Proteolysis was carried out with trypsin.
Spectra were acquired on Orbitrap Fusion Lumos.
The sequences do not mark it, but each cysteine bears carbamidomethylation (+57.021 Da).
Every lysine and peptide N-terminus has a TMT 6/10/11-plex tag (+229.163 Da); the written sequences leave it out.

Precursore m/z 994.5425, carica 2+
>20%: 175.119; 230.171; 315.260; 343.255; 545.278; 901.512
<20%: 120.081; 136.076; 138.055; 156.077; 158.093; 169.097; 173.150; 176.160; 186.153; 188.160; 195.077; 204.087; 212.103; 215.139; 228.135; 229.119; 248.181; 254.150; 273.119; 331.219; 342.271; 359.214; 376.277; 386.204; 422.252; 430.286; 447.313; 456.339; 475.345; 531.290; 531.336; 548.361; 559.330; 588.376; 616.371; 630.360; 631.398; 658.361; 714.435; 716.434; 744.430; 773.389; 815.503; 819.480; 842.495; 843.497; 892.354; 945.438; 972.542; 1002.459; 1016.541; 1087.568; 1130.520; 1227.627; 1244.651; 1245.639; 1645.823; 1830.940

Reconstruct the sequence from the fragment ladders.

The neutral mass is 1987.070 Da for the 2+ precursor at m/z 994.5425.

Take water plus a proton (19.018) as the start and read the y series from the C-terminus:
y1 175.119: +156.101 = R
y? 531.290: +356.171 = a gap (residues unknown)
y? 630.360: +99.070 = V
y? 901.512: +271.152 = a gap (residues unknown)
y? 1016.541: +115.029 = D
y? 1244.651: +228.110 = a gap that fits D + L/I, or E + V, or M + P (order open)
y? 1645.823: +401.172 = a gap (residues unknown)
What is left from the last y ion to MH+: 342.25 = L/I with the terminal +229.16

b ladder from the N-terminus, baseline proton = 1.007:
b1 343.255: +342.248 = L/I with the terminal +229.16
b2 456.339: +113.084 = L/I
b3 616.371: +160.032 = C(+57.02)
b4 744.430: +128.059 = Q
b5 843.497: +99.067 = V
b6 972.542: +129.045 = E
b7 1087.568: +115.026 = D
b9 1245.639: +158.071 = a gap that fits A + S, or G + T (order open)

b 1245.639 plus y 630.360 differs from the neutral mass plus two protons by 113.09 = L/I

So far the sequence reads LLCQVED[158.071 Da]LV[356.171 Da]R, with masses in place of the unread parts. Each L may be isoleucine.

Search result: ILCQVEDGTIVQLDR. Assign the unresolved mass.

158.071: GT, 158.069 by calculation
356.171: QLD, 356.170 by calculation
Calculated mass 1987.061 Da; observed 1987.070 Da.

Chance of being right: 99%
What each peak is: 230.171 (cleaved tag); 175.119 (y1); 901.512 (y8); 343.255 (b1); 315.260 (a1); 744.430 (b4); 456.339 (b2); 1087.568 (b7); 843.497 (b5); 158.093 (y1-NH3); 616.371 (b3); 1245.639 (b9); 1016.541 (y9); 273.119 (y2-NH3); 716.434 (a4); 588.376 (a3); 1227.627 (b9-H2O); 531.290 (y4); 1645.823 (y14); 1244.651 (y11); 972.542 (b6); 815.503 (a5); 630.360 (y5); 386.204 (y3-NH3)